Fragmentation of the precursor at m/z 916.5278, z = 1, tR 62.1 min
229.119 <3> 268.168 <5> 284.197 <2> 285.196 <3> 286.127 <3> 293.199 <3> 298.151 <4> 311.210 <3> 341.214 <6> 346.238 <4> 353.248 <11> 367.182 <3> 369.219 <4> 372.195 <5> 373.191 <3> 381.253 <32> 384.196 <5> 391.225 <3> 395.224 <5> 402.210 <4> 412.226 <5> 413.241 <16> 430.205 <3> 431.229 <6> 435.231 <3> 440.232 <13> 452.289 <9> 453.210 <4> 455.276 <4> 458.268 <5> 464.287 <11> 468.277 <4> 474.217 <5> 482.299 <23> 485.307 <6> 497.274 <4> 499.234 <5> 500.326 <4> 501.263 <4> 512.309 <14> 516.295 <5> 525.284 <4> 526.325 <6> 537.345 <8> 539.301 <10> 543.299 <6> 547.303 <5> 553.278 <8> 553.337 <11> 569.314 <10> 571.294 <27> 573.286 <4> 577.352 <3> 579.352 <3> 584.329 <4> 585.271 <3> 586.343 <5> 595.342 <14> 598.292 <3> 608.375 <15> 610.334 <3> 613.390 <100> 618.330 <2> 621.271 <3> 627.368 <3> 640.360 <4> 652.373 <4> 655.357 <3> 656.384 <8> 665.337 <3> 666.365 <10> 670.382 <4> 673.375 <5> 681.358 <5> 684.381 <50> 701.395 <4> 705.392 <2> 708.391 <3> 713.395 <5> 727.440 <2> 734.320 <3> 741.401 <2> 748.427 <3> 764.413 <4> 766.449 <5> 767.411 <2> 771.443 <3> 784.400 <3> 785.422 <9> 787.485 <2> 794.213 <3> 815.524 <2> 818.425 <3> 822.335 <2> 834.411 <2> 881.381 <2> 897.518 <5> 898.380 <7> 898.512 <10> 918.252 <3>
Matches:
- TMAPGLITL, 98%
Molecular formula: C41H73N9O12S
Precursor mass error: +11.5 ppm
Cleavages seen: 4 of 8
Protein: Bifunctional 3'-phosphoadenosine 5'-phosphosulfate synthase 1 (PAPSS1, O43252)
Residues: 547-555
Order not shown by the fragments: T1-A3, P4-L6
Ion assignments: 613.390 y6 | 684.381 b7 | 381.253 internal PGLI | 571.294 b6 | 482.299 internal PGLIT | 898.512 precursor-H2O | 666.365 b7-H2O | 785.422 b8 | 553.278 b6-H2O | 656.384 a7 | 543.299 a6 | 268.168 internal PGL | 346.238 y3 | 284.197 internal GLI | 767.411 b8-H2O

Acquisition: Source species: Homo sapiens. Recorded for this sample: material: pancreatic islets; clinical group: non-diabetic donor; treatment: none (untreated); extract: HLA class I-bound peptides (W6/32 immunoprecipitation). Digestion: none; peptides measured without protease treatment. Recorded on timsTOF SCP.